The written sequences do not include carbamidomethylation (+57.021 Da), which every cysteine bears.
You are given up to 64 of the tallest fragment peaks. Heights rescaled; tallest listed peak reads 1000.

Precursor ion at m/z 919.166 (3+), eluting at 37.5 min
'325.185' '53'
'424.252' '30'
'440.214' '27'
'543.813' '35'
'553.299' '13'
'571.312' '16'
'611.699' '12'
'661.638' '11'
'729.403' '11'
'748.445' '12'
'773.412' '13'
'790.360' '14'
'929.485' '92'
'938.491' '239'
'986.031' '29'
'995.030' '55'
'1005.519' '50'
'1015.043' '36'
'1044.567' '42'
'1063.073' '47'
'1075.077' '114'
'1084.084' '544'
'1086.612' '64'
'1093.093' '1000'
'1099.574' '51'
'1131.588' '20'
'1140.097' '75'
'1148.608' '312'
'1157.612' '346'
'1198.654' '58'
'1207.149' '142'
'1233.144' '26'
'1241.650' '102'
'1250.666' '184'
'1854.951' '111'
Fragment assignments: 325.19 b4-H2O; 543.81 y9(2+); 553.30 b6-H2O; 571.31 b6; 929.49 y16-H2O(2+); 938.49 y16(2+); 986.03 y17-H2O(2+); 995.03 y17(2+); 1044.57 y18(2+); 1084.08 y19-H2O(2+); 1086.61 y9; 1093.09 y19(2+); 1148.61 y20-H2O(2+); 1157.61 y20(2+); 1207.15 y21(2+); 1241.65 y22-H2O(2+); 1250.67 y22(2+)
Candidates:
1) AALSVEPVLPSFTEIDSGNLRIDRR (prob. 0.90)
Calculated monoisotopic mass: 2754.4664 Da; Cleavages seen: 8 of 24; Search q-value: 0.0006

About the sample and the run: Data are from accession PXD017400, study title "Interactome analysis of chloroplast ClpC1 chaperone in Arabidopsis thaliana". Origin (species): Arabidopsis thaliana. Sample details: material: rosette leaf, StrepTactin affinity eluate. Proteins were proteolysed with trypsin. MS/MS acquired on Q Exactive.